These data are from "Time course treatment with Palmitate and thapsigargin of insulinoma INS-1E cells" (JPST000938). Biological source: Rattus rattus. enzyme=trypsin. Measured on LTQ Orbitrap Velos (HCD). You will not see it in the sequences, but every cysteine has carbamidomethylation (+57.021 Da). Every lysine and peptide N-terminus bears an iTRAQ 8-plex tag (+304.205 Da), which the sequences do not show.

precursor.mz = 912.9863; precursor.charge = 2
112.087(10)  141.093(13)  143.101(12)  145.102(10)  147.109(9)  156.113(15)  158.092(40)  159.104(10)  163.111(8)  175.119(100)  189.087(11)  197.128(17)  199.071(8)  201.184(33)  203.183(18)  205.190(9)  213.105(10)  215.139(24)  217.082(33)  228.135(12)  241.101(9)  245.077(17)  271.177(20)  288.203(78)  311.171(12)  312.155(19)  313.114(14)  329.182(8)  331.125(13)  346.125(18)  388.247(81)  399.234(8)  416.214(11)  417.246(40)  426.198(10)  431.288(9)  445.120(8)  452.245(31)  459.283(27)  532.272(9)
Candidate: M(+15.99)AISEGGLLTDEIR
P(correct): 90%
Modifications: oxidation on M1; Calculated monoisotopic mass: 1823.9606 Da; Precursor mass error: -1.4 ppm; Explained intensity: 48%; Source protein: TBC1 domain family member 20 (Tbc1d20, F7EVY6); Stretches of unproven order: A2-T10
Annotation:
112.087(10)(imm. R-NH3)  141.093(13)(unassigned)  143.101(12)(unassigned)  145.102(10)(unassigned)  147.109(9)(unassigned)  156.113(15)(unassigned)  158.092(40)(y1-NH3)  159.104(10)(unassigned)  163.111(8)(unassigned)  175.119(100)(y1)  189.087(11)(unassigned)  197.128(17)(unassigned)  199.071(8)(unassigned)  201.184(33)(unassigned)  203.183(18)(unassigned)  205.190(9)(unassigned)  213.105(10)(unassigned)  215.139(24)(unassigned)  217.082(33)(unassigned)  228.135(12)(int. GGL)  241.101(9)(unassigned)  245.077(17)(unassigned)  271.177(20)(y2-NH3)  288.203(78)(y2)  311.171(12)(unassigned)  312.155(19)(unassigned)  313.114(14)(unassigned)  329.182(8)(unassigned)  331.125(13)(int. SEGG)  346.125(18)(int. TDE)  388.247(81)(unassigned)  399.234(8)(y3-H2O)  416.214(11)(unassigned)  417.246(40)(y3)  426.198(10)(unassigned)  431.288(9)(unassigned)  445.120(8)(unassigned)  452.245(31)(b1)  459.283(27)(b2-CH4SO)  532.272(9)(y4)